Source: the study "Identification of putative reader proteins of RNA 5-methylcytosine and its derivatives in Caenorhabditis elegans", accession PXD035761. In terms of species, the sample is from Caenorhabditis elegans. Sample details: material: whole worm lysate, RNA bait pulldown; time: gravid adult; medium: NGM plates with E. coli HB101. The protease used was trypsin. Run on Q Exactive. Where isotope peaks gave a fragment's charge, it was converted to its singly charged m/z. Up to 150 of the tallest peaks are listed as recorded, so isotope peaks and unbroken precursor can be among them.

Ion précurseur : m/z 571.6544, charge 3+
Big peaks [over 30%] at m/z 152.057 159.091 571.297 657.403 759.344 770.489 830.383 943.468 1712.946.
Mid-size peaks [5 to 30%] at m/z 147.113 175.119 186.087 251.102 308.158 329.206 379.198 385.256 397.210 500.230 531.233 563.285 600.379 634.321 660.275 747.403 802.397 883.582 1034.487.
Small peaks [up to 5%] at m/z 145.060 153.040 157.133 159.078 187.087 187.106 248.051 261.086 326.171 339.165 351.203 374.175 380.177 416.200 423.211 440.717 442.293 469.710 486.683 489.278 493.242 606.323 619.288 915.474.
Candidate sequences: {"RVC[+57.0215]DEVAIIGSKPLR": 0.99}
Modified residues: carbamidomethylation on C3 | Calculated mass: 1711.9403 Da | Mass error: +0.6 ppm | Bonds covered: 9 of 14 | From protein: Small ribosomal subunit protein eS17 (rps-17, O01692) | Protein's organism: Caenorhabditis elegans | Measured neutral mass: 1711.941 Da | Order taken from the database: R1-D4, S11-K12, P13-L14
Peaks accounted for: 175.119 (y1) | 385.256 (y3) | 600.379 (y5) | 657.403 (y6) | 329.206 (y6²⁺) | 770.489 (y7) | 883.582 (y8) | 442.293 (y8²⁺) | 531.233 (b4) | 660.275 (b5) | 759.344 (b6) | 380.177 (b6²⁺) | 830.383 (b7) | 943.468 (b8) | 915.474 (a8) | 1712.946 (precursor) | 145.060 (internal GS)